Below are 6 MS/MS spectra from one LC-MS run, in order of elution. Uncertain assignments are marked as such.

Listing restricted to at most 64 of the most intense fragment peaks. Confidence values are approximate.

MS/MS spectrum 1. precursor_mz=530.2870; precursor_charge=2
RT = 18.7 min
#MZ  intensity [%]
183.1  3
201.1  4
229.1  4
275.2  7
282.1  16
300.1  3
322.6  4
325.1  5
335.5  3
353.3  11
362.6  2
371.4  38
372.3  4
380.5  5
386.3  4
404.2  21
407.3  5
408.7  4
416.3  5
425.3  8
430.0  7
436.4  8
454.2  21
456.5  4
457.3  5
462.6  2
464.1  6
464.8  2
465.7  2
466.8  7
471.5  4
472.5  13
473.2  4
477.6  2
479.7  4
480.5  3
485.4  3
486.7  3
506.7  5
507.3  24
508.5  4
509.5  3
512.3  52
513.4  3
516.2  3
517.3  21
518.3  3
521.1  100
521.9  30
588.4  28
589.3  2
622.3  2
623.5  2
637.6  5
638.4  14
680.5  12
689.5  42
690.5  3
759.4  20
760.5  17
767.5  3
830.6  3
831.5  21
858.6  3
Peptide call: EVAATAIE[Carbamidomethyl]AK
Reliability: low
Competing matches: EVAATAIEAK[Carbamidomethyl] - very low
Assignments, taking the likeliest candidate:
229.1: b(2)
282.1: b(3)-H2O
300.1: b(3)
353.3: b(4)-H2O
371.4: b(4)
372.3: b(4) iso1
386.3: y(3)-H2O
404.2: y(3)
416.3: y(8)++
454.2: b(5)-H2O
517.3: y(4)
518.3: y(4) iso1
521.1: precursor-H2O++
588.4: y(5)
589.3: y(5) iso1
638.4: b(7)-H2O
689.5: y(6)
690.5: y(6) iso1
760.5: y(7)
831.5: y(8)

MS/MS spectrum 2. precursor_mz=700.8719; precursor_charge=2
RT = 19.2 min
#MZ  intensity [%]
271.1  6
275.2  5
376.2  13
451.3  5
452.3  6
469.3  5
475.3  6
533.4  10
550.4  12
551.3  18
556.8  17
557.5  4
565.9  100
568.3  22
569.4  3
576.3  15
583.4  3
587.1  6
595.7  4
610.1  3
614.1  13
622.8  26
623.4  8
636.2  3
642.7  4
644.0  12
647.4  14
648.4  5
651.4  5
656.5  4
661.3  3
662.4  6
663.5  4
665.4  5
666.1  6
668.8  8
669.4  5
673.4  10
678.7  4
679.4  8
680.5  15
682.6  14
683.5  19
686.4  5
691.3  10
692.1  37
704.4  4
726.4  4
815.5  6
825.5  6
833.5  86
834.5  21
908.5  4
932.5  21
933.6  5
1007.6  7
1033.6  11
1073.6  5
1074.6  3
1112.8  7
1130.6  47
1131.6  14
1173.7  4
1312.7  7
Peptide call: no confident match

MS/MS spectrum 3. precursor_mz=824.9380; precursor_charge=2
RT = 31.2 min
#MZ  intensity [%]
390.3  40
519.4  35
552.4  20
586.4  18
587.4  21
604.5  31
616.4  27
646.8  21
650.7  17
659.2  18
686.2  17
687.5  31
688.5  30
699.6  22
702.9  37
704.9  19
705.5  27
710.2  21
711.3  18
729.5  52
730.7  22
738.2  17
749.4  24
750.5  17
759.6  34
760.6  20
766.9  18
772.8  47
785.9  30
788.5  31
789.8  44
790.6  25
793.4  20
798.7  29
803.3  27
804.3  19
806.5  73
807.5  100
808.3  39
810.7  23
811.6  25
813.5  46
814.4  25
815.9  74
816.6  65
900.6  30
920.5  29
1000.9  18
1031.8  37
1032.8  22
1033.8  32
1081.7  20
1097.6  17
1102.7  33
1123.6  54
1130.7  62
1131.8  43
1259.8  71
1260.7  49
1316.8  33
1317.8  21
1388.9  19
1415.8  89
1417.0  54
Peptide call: GTTRSLLGNMVEGVSK
Reliability: very high
Modifications: none
Monoisotopic mass: 1647.8614 Da
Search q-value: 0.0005
Assignments:
390.3: y(4)
519.4: y(5)
616.4: b(6)
729.5: b(7)
749.4: y(7)
815.9: precursor-H2O++
900.6: b(9)
920.5: y(9)
1031.8: b(10)
1032.8: b(10) iso1
1033.8: y(10)
1130.7: b(11)
1131.8: b(11) iso1
1259.8: b(12)
1260.7: b(12) iso1
1316.8: b(13)
1317.8: b(13) iso1
1415.8: b(14)

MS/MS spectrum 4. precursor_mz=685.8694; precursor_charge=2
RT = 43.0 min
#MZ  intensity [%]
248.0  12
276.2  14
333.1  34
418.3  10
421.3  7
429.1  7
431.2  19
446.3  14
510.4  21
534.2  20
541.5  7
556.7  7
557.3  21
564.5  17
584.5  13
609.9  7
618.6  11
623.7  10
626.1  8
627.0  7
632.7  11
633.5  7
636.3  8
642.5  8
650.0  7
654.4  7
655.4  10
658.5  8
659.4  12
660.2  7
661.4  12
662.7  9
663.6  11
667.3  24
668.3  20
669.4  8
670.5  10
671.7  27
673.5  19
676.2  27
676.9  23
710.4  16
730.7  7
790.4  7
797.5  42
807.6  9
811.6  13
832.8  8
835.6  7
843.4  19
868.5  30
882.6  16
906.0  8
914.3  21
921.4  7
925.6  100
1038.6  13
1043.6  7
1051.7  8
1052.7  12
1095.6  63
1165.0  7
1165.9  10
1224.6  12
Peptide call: [Carbamidomethyl]-AFGLGASSLSLYK
Reliability: very low
Assignments:
276.2: b(2)
333.1: b(3)
418.3: a(4)
446.3: b(4)
510.4: y(4)
633.5: a(7)
661.4: b(7)
710.4: y(6)
797.5: y(7)
868.5: y(8)
925.6: y(9)
1038.6: y(10)
1043.6: b(11)-H2O
1095.6: y(11)
1224.6: b(12)

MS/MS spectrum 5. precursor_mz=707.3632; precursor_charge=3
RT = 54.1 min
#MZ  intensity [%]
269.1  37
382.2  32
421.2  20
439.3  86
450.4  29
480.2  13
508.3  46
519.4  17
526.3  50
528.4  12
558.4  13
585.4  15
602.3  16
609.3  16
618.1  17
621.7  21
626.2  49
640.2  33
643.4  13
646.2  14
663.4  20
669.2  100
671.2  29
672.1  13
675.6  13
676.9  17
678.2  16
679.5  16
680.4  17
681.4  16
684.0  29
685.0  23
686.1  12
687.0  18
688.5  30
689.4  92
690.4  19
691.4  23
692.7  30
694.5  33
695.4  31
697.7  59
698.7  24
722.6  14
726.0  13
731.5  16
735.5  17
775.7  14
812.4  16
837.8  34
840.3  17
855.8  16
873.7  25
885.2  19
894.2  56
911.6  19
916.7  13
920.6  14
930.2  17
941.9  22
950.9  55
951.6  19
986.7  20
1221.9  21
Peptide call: AFILFRLN[Deamidated]SSETVNSYEK isolated at M+1
Reliability: moderate
Competing matches: AFILFRLNSSETVN[Deamidated]SYEK isolated at M+1 - very low
Assignments, taking the likeliest candidate:
421.2: y(3)-H2O or y(7)++
439.3: y(3)
526.3: y(4)
640.2: y(5)
731.5: b(6)-NH3 or b(13)-H2O++
837.8: y(14)++
840.3: y(7)
894.2: y(15)++
950.9: y(16)++

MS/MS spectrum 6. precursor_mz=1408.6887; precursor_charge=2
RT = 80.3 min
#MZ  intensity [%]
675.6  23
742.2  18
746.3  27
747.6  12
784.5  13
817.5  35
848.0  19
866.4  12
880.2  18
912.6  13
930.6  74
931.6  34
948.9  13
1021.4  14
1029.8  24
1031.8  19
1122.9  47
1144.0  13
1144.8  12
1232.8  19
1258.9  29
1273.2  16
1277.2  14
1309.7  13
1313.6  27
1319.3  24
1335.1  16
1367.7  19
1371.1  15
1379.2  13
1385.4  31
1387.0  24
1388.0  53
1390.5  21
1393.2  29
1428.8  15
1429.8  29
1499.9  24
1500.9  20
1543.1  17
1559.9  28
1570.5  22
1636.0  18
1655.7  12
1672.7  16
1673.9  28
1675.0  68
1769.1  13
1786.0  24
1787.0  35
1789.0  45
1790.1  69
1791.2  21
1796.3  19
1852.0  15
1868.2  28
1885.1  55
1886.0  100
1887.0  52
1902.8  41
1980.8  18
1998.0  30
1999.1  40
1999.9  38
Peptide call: not identified

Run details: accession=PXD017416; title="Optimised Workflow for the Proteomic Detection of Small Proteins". Sample from Bacillus subtilis subsp. subtilis str. 168. Conditions of this sample: strain: 168 trp+; material: cells (intracellular proteins); extract: Lys-C digest; method: LTQ Orbitrap Elite, CID. Fragmentation mode: CID. Fragment tolerance: 0.5 m/z.